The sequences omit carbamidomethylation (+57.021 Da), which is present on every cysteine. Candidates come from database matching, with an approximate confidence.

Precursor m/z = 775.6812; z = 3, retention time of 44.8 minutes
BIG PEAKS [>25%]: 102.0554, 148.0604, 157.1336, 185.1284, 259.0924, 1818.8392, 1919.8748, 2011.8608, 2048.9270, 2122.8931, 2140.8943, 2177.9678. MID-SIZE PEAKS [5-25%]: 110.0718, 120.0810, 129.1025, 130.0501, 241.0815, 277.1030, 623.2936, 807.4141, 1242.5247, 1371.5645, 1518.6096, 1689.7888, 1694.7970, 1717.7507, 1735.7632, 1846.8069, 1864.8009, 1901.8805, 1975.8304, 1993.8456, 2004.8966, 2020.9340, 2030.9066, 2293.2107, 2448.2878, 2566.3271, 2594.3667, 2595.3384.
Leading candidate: ALEGWLHPEDRGQAEETEEE
How sure: 0.90
Modified residues: none; Formula: C98H145N27O39; Calculated mass: 2324.0193 Da; Precursor error: +1.1 ppm; Bond coverage: 8 of 19; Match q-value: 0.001; Species: Mus musculus; Precursor neutral mass: 2324.022 Da
Interpreted peaks: 102.0554 is Imm-E; 110.0718 is Imm-H; 130.0501 is y1-18; 148.0604 is y1; 157.1336 is a2; 185.1284 is b2; 259.0924 is y2-18; 277.1030 is y2; 807.4141 is b7; 1518.6096 is y13; 1689.7888 is b15; 1818.8392 is b16; 1901.8805 is b17-18; 1919.8748 is b17; 1993.8456 is y17-18; 2011.8608 is y17; 2020.9340 is a18; 2030.9066 is b18-18; 2048.9270 is b18; 2122.8931 is y18-18; 2140.8943 is y18; 2177.9678 is b19

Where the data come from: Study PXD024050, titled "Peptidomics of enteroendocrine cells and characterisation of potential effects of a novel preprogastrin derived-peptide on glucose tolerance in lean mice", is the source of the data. Biological source: Mus musculus. Peptides analyzed as is, no protease digest. The data come from Q Exactive.